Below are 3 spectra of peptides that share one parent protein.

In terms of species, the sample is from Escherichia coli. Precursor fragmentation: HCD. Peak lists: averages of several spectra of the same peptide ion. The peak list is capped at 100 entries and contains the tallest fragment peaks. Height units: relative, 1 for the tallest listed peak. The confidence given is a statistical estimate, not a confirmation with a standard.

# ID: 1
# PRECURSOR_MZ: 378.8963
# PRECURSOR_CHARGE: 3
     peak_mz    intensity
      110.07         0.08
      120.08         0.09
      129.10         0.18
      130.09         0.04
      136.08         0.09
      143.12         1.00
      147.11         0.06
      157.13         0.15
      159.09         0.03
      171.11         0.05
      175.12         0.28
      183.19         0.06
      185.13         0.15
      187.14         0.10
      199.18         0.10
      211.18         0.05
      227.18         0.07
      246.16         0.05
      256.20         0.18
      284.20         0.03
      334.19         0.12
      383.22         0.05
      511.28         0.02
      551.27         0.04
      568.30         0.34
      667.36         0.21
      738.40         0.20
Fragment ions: {"y1 +R": 175.12, "y2 +A": 246.16, "y3 +H": 383.22, "y4 +Q": 511.28, "y5 +G": 568.30, "y6 +V": 667.36, "y6 2+": 334.19, "y7 +A": 738.40, "b1 +(+57.02)-I": 171.11, "b2 +I": 284.20, "y5-NH3": 551.27, "a1": 143.12, "a2": 256.20, "int(LA-CO)": 157.13, "int(LA)": 185.13, "int(IL-CO)": 199.18, "int(IL)": 227.18, "immonium H": 110.07}
Proposed sequence: (+57.02)-IILAVGQHAR, 99%

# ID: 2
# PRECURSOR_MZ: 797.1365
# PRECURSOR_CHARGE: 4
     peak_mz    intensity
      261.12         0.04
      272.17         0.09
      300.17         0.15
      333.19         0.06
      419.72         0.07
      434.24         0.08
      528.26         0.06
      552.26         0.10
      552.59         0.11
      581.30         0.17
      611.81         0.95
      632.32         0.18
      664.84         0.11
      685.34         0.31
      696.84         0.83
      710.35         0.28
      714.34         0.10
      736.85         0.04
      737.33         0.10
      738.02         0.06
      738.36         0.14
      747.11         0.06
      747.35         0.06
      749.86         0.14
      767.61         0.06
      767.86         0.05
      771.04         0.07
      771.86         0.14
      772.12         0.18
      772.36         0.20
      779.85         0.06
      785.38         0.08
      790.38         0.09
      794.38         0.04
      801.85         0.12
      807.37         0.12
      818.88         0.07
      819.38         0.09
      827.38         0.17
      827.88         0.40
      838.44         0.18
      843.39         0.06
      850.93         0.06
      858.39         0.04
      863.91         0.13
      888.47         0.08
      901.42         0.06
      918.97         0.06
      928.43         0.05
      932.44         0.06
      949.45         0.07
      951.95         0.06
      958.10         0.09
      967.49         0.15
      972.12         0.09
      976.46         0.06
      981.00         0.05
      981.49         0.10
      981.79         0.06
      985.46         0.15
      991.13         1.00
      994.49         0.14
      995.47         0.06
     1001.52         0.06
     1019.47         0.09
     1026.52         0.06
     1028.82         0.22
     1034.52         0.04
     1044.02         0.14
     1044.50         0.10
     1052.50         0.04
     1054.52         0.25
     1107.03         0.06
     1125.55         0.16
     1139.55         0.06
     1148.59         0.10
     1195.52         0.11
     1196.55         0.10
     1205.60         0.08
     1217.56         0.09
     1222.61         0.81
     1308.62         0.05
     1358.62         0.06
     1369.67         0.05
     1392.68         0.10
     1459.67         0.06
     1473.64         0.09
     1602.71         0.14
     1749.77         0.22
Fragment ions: {"y3 +SAR": 333.19, "y4 +T": 434.24, "y5 +F": 581.30, "y6 +E": 710.35, "y7 +K": 838.44, "y7 2+": 419.72, "y8 +E": 967.49, "y9 +S": 1054.52, "y10 +A": 1125.55, "y11 +P": 1222.61, "y11 2+": 611.81, "y12 +F": 1369.67, "y12 2+": 685.34, "y13 2+ +E": 749.86, "y14 2+ +D": 807.37, "y15 2+ +L": 863.91, "y18 3+ +REE": 714.34, "y19 3+ +A": 738.02, "y20 3+ +V": 771.04, "y28 4+": 772.36, "y19 3+ isotope": 738.36}
Proposed sequence: VLGCQAVTCVAREELDEFPASEKEFTSAR, 99%

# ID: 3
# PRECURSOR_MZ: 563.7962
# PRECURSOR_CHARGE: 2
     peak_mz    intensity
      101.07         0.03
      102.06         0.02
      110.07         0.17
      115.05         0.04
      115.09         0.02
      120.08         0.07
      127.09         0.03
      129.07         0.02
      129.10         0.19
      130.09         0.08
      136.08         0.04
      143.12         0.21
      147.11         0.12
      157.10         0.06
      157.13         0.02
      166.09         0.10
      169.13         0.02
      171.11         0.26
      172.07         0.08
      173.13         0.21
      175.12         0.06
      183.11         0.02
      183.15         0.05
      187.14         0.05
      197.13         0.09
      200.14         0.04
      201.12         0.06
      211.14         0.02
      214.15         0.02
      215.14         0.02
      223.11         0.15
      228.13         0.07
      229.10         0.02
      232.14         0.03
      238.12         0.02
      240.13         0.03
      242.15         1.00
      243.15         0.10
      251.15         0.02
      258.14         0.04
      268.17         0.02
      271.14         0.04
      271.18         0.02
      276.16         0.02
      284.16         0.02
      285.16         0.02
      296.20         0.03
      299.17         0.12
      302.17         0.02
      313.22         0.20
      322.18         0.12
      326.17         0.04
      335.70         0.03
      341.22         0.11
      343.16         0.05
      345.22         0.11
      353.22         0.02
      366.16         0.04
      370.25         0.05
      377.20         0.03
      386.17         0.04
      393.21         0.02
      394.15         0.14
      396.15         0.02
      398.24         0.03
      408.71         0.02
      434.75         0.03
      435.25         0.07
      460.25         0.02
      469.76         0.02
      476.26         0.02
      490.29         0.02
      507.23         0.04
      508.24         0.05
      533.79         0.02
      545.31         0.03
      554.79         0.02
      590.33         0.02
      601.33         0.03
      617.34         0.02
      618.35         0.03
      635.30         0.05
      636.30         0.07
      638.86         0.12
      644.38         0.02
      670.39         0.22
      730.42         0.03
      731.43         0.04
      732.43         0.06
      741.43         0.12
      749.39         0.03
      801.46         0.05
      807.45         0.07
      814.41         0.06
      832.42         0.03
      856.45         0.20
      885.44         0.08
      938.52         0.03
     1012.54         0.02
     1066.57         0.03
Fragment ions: {"y1 +R": 175.12, "y2 +G": 232.14, "y3 +I": 345.22, "y4 +D": 460.25, "y6 +PI": 670.39, "y6 2+": 335.70, "y7 +A": 741.43, "y8 +D": 856.45, "y10 +GV": 1012.54, "b1 +(+43.01)-A": 115.05, "b2 +G": 172.07, "b3 +V": 271.14, "b4 +D": 386.17, "precursor-H2O 2+": 554.79}
Proposed sequence: (+43.01)-AGVDAPIDIGR, 99%

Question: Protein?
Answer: NAD-dependent dihydropyrimidine dehydrogenase subunit PreT (preT, P76440).

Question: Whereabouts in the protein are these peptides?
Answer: AGVDAPIDIGR (90-100), VLGCQAVTCVAREELDEFPASEKEFTSAR (274-302), IILAVGQHAR (340-349).

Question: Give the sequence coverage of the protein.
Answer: 50 of its 412 residues (12%).